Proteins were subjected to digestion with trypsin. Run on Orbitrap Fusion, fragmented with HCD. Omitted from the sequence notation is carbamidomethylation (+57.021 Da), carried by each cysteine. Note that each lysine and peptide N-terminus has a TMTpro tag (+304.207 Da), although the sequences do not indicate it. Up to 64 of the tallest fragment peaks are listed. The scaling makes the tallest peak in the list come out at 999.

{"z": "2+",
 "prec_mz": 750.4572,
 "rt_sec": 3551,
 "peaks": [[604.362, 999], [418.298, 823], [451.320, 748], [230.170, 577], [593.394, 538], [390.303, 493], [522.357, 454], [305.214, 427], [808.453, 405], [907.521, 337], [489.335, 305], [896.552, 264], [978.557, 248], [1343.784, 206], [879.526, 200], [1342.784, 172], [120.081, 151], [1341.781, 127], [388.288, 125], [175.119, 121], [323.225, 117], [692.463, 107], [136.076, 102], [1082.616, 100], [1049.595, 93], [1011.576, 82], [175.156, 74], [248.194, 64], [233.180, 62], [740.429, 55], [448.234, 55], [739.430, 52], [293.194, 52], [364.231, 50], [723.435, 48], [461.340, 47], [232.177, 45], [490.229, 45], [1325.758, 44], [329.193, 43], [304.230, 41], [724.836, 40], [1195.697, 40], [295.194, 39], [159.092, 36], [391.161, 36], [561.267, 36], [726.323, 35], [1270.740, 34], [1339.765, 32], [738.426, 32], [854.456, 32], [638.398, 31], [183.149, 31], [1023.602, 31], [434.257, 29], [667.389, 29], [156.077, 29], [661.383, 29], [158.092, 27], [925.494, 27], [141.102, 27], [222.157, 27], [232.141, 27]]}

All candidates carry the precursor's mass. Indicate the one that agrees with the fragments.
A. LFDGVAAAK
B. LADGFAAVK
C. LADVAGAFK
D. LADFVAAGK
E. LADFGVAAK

Final answer: E, LADFGVAAK.

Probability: 0.98
Explained peaks: [(120.081, "imm. F"), (305.214, "whole tag"), (390.303, "a1"), (391.161, "ADFG internal"), (418.298, "b1"), (451.320, "y1"), (461.340, "a2"), (489.335, "b2"), (522.357, "y2"), (593.394, "y3"), (604.362, "b3"), (692.463, "y4"), (808.453, "b5"), (879.526, "y6-NH3"), (896.552, "y6"), (907.521, "b6"), (978.557, "b7"), (1011.576, "y7"), (1049.595, "b8"), (1082.616, "y8")]